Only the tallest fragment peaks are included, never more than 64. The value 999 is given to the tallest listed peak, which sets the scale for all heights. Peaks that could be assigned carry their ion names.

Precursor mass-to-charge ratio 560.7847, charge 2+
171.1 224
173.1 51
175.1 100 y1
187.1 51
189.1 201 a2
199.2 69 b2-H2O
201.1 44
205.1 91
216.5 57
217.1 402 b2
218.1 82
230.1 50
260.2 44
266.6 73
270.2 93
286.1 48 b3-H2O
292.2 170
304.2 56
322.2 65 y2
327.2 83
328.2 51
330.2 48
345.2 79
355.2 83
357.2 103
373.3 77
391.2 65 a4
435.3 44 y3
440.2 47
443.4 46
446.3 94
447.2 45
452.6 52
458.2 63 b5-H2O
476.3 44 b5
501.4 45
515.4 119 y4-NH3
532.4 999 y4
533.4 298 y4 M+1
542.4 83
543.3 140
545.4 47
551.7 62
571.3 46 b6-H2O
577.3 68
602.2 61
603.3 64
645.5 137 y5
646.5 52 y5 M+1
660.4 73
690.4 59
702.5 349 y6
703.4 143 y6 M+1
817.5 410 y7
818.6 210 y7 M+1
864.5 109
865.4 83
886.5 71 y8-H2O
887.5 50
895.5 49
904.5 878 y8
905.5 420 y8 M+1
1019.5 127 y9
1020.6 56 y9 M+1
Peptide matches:
* TDSN[+0.9840]GLPLFR (0.95)
Mods: deamidation on N4 | Chemical formula: C49H77N13O17 | Calculated monoisotopic mass: 1119.5560 Da | Error: -1.1 ppm | Share of listed intensity explained: 65% | Observed mass: 1119.555 Da | Stretches of unproven order: none

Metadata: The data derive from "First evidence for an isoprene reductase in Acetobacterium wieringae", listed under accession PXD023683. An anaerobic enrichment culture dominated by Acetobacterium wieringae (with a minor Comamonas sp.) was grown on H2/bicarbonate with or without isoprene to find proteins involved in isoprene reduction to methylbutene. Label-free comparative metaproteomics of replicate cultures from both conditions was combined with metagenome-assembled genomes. Sample conditions: organism: enrichment culture (Acetobacterium wieringae and Comamonas sp.); material: cells; medium: H2/bicarbonate minimal medium; treatment: no isoprene; time: 10 days. Protein digestion was performed with trypsin. Instrument: Orbitrap Fusion Lumos (fragmentation by HCD). The fragment scans are low resolution (about ±0.5 m/z).